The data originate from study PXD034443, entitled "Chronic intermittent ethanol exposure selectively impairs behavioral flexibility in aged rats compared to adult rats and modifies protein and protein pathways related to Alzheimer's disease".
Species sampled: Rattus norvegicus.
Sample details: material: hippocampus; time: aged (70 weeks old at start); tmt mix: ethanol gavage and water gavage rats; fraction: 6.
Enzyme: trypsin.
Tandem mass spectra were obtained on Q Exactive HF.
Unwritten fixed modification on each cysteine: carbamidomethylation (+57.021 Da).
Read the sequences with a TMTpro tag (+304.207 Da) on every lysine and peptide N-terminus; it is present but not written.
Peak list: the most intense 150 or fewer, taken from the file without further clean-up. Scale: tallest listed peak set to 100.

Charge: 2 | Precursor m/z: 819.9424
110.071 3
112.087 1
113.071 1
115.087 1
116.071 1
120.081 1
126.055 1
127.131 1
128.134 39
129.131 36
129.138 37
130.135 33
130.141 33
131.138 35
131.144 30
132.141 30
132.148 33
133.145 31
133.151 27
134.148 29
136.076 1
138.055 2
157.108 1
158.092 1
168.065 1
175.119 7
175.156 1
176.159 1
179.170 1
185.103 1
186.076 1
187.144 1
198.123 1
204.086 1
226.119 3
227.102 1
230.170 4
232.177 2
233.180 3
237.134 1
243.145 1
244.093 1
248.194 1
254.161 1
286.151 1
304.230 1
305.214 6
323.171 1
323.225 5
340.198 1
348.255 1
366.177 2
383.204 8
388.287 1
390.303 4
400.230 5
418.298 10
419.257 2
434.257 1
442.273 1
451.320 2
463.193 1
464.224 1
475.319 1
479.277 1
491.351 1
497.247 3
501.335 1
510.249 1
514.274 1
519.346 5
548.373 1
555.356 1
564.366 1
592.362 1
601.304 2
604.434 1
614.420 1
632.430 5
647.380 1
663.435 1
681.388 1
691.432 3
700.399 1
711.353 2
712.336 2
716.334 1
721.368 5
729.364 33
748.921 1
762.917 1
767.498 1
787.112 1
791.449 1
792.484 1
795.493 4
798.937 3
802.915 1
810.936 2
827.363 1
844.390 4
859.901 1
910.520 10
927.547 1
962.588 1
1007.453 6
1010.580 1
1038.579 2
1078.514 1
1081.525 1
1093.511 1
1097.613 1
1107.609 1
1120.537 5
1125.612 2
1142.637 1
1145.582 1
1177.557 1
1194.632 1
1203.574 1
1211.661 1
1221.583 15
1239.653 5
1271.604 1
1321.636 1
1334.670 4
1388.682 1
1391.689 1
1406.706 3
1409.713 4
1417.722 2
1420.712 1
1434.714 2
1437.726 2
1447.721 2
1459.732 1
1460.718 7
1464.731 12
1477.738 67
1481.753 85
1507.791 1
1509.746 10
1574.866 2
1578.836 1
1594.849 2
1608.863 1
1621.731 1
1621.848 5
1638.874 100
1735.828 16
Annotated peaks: 175.12 y_1 +R | 400.23 y_3 +PQ | 514.27 y_4 +N | 601.30 y_5 +S | 729.36 y_6 +Q | 844.39 y_7 +D | 1007.45 y_8 +Y | 1120.54 y_9 +L | 1221.58 y_10 +T | 418.30 b_1 +L | 519.35 b_2 +T | 632.43 b_3 +L | 795.49 b_4 +Y | 910.52 b_5 +D | 1038.58 b_6 +Q | 1125.61 b_7 +S | 1239.65 b_8 +N | 157.11 y_1-H2O | 158.09 y_1-NH3 | 286.15 y_2-NH3 | 383.20 y_3-NH3 | 497.25 y_4-NH3 | 711.35 y_6-H2O | 712.34 y_6-NH3 | 827.36 y_7-NH3 | 1203.57 y_10-H2O | 501.34 b_2-H2O | 614.42 b_3-H2O | 1107.61 b_7-H2O | 390.30 a_1 | 491.35 a_2 | 604.43 a_3 | 767.50 a_4 | 1010.58 a_6 | 1097.61 a_7 | 1211.66 a_8 | 810.94 parent-H2O++ | 1638.87 parent | 112.09 imm(R-NH3) | 136.08 imm(Y) | 305.21 intact tag | 127.13 reporter ion | 128.13 reporter ion | 129.13 reporter ion | 129.14 reporter ion | 130.14 reporter ion | 130.14 reporter ion | 131.14 reporter ion | 131.14 reporter ion | 132.14 reporter ion | 132.15 reporter ion | 133.15 reporter ion | 133.15 reporter ion | 134.15 reporter ion
Peptide call: LTLYDQSNPQR (near certain, 99%)
Formula: C65[13C]7H116N18[15N]2O23
Calculated monoisotopic mass: 1637.8698 Da
Mass error: +0.3 ppm
Share of listed intensity explained: 68%
Bonds covered: 9 of 10
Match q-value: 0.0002
Order not fixed by the main ion series: P9-Q10